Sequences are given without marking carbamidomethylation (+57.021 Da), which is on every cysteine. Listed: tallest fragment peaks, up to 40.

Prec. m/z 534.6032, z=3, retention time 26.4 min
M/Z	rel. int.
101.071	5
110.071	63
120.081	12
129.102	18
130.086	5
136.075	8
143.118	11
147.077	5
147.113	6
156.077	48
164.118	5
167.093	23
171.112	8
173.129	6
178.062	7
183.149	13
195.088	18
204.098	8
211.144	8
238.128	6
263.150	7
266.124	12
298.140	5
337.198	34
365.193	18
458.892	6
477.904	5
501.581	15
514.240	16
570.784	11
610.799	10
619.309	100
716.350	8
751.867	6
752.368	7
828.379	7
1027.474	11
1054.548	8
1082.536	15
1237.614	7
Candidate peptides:
#1 VAGHPLAQNERCLH, almost certain, 99%
PTMs: only the fixed ones
Chemical formula: C67H108N24O20S
Calculated mass: 1600.7892 Da
Mass error: -0.9 ppm
Share of listed intensity explained: 79%
Stretches of unproven order: A7-Q8, N9-L13
Peaks accounted for:
mz,ion
156.08,y1
828.38,y6
1027.47,y8
514.24,y8++
570.78,y9++
1237.61,y10
619.31,y10++
458.89,y11+++
716.35,y12++
477.90,y12+++
751.87,y13++
501.58,y13+++
171.11,b2
365.19,b4
610.80,y10-NH3++
143.12,a2
337.20,a4
167.09,internal GH-CO
183.15,internal PL-CO
195.09,internal GH
211.14,internal PL
266.12,internal AGH
101.07,immonium Q
110.07,immonium H
752.37,y13++ isotope

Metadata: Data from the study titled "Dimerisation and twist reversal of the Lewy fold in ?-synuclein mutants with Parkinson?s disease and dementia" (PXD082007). Source species: Homo sapiens. Digest: trypsin. The fragments were produced by HCD.